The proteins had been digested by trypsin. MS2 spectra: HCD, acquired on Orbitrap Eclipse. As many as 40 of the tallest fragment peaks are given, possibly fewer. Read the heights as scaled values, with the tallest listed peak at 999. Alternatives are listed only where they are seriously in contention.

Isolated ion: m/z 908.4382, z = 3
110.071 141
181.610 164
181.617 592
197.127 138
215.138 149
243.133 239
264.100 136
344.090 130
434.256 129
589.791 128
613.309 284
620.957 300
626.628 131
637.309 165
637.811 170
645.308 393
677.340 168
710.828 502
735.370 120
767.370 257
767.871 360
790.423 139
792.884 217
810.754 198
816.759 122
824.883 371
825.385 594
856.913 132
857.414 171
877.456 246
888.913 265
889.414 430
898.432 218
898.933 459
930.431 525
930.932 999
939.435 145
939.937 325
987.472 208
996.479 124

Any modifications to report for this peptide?
Yes, the following: a TMTpro tag on the N-terminus and oxidation on M6.

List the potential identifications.
#1 [TMTpro]-EENLSM[Oxidation]HQMLDQTLLELNNM [good]
#2 [TMTpro]-EENLSMHQM[Oxidation]LDQTLLELNNM [speculative]
Too few site-determining ions to place the modification firmly.

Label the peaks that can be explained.
b(13)-H2O²⁺ 13C 930.932 | b(11)²⁺ 13C 825.385 | b(13)-H2O²⁺ 930.431 | b(9)²⁺ 710.828 | b(12)²⁺ 13C 889.414 | b(8)²⁺ 645.308 | b(11)²⁺ 824.883 | b(10)²⁺ 13C 767.871 | b(12)²⁺ 888.913 | b(10)²⁺ 767.370 | b(5) 877.456 | LE internal 243.133 | b(14)-NH3²⁺ 987.472 | b(3) 677.340 | TL internal 215.138 | b(13)²⁺ 939.435 | imm(H) 110.071 | b(4) 790.423 | TL-H2O internal 197.127 | y(2) 264.100 | b(1) 434.256

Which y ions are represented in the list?
y2.

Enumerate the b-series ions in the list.
b1, b3, b4, b5, b8, b9, b10, b11, b12 and b13.

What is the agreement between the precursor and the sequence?
Compared with the calculated m/z (908.4385), the error amounts to -0.3 ppm.

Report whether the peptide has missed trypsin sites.
Zero.